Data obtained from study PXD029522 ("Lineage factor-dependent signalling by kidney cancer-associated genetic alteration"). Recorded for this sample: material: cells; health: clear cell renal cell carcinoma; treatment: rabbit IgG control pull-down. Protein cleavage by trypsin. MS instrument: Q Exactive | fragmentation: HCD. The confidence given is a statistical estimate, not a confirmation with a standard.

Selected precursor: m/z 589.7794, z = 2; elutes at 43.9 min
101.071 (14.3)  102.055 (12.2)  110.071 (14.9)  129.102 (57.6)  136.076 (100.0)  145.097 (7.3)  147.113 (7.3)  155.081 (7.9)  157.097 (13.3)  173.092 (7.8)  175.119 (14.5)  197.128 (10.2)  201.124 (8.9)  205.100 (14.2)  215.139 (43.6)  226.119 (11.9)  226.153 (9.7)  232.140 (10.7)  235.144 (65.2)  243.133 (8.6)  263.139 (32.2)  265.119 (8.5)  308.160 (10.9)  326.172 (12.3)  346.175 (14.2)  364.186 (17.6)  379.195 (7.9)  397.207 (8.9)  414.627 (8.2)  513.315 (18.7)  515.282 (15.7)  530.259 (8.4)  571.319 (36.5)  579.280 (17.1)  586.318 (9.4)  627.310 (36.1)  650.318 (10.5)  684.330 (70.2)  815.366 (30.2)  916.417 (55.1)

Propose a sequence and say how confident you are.
VYTMGPPREE (0.99)

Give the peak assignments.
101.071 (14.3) [n/a]  102.055 (12.2) [Imm-E]  110.071 (14.9) [n/a]  129.102 (57.6) [n/a]  136.076 (100.0) [Imm-Y]  145.097 (7.3) [n/a]  147.113 (7.3) [n/a]  155.081 (7.9) [GP internal]  157.097 (13.3) [n/a]  173.092 (7.8) [n/a]  175.119 (14.5) [n/a]  197.128 (10.2) [n/a]  201.124 (8.9) [n/a]  205.100 (14.2) [n/a]  215.139 (43.6) [n/a]  226.119 (11.9) [n/a]  226.153 (9.7) [n/a]  232.140 (10.7) [n/a]  235.144 (65.2) [a2]  243.133 (8.6) [n/a]  263.139 (32.2) [b2]  265.119 (8.5) [YT internal]  308.160 (10.9) [n/a]  326.172 (12.3) [n/a]  346.175 (14.2) [b3-H2O]  364.186 (17.6) [b3]  379.195 (7.9) [n/a]  397.207 (8.9) [n/a]  414.627 (8.2) [n/a]  513.315 (18.7) [n/a]  515.282 (15.7) [n/a]  530.259 (8.4) [y4]  571.319 (36.5) [n/a]  579.280 (17.1) [n/a]  586.318 (9.4) [n/a]  627.310 (36.1) [y5]  650.318 (10.5) [n/a]  684.330 (70.2) [y6]  815.366 (30.2) [y7]  916.417 (55.1) [y8]

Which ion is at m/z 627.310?
That peak, m/z 627.310, is y5: the last 5 residues (PPREE), charge 1+.

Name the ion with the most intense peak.
mz=136.076; ion=Imm-Y; description=the immonium ion of tyrosine